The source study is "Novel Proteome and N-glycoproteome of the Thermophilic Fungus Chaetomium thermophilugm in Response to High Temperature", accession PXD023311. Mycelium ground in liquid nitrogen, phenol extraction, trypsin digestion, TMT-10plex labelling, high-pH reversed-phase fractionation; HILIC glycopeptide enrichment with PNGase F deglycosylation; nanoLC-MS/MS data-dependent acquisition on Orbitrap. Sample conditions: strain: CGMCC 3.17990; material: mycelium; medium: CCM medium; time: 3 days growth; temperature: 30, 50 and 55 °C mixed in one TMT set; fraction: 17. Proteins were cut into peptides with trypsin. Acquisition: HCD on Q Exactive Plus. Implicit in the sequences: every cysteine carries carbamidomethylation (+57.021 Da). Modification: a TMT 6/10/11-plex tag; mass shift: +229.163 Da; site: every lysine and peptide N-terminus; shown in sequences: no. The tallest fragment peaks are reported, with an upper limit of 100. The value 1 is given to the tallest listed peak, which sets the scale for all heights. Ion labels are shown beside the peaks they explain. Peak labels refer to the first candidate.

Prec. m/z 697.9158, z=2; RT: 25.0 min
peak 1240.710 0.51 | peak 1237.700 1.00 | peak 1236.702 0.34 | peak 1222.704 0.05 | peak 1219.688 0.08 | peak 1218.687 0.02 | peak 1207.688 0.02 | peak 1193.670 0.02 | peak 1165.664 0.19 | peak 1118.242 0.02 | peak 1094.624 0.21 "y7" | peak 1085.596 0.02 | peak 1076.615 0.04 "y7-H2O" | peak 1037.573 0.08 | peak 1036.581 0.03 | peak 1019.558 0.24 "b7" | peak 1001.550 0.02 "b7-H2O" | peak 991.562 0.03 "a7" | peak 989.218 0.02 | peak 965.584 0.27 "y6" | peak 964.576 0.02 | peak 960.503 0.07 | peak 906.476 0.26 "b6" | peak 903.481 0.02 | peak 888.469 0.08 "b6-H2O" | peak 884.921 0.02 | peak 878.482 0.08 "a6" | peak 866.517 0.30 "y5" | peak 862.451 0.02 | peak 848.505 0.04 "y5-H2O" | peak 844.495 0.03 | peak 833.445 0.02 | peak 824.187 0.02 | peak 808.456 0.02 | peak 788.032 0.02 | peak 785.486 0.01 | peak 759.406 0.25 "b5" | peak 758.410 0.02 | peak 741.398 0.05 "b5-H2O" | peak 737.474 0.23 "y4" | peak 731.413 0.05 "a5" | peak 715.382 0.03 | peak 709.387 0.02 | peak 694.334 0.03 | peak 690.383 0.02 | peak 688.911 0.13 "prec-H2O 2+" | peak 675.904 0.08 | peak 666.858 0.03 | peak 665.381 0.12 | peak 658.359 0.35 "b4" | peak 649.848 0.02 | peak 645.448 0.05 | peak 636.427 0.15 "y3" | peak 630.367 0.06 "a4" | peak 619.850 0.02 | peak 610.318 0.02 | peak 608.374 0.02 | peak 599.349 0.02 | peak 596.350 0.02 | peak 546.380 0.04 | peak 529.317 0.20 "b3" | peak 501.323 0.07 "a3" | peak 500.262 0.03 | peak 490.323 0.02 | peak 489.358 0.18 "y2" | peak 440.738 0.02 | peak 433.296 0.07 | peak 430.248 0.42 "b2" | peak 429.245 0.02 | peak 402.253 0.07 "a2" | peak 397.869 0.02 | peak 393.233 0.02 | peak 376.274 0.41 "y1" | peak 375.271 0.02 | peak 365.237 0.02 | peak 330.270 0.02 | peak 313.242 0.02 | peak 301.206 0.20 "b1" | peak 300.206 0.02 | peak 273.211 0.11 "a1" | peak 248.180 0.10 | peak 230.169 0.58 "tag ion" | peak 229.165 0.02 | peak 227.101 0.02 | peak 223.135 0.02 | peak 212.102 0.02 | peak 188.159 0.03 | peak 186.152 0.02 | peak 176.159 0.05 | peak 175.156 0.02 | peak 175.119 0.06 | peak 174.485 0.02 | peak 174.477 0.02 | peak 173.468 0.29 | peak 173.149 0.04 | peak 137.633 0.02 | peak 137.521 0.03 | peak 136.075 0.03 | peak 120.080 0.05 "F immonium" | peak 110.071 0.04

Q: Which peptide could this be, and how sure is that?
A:
- AEVETFLK (confidence 0.99)

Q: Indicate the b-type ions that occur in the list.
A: b1, b2, b3, b4, b5, b6 and b7.

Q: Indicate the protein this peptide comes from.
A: Autophagy-related protein 33 (CTHT_0031200, G0S4J4, Chaetomium thermophilum), residues 179 to 186.

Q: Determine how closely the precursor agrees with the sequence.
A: Calc. m/z 697.9184, error -3.7 ppm.

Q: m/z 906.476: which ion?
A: The peak at m/z 906.476 is assigned to b6, which represents the first 6 residues (AEVETF), charge 1+.